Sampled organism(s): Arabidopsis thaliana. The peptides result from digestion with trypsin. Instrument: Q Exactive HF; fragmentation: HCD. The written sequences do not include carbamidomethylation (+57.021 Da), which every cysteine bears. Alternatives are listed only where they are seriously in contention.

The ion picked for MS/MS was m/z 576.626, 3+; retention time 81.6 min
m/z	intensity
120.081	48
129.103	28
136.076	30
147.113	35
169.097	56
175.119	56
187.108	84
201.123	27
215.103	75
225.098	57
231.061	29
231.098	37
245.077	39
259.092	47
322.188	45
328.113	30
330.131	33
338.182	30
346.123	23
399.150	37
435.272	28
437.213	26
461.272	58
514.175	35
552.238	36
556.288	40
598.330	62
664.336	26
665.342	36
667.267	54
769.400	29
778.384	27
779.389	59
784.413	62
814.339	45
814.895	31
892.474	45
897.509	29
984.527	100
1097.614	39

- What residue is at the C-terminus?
  Lysine [K].

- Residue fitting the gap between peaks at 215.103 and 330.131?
  Subtraction gives 115.028, which matches the residue mass of aspartate (D) (115.027).

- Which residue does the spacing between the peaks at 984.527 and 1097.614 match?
  Delta = 113.087; match: leucine or isoleucine (L/I) (residue mass 113.084).

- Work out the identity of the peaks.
  129.10 → y1-H2O+
147.11 → y1+
187.11 → a2+
215.10 → b2+
328.11 → DET-H2O internal
330.13 → b3+
346.12 → DET internal
461.27 → y4+
598.33 → y5+
784.41 → y6+
814.90 → y14++
984.53 → y8+
1097.61 → y9+

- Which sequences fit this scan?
  VDDETALSLWHSNLK
How sure: near certain, 99%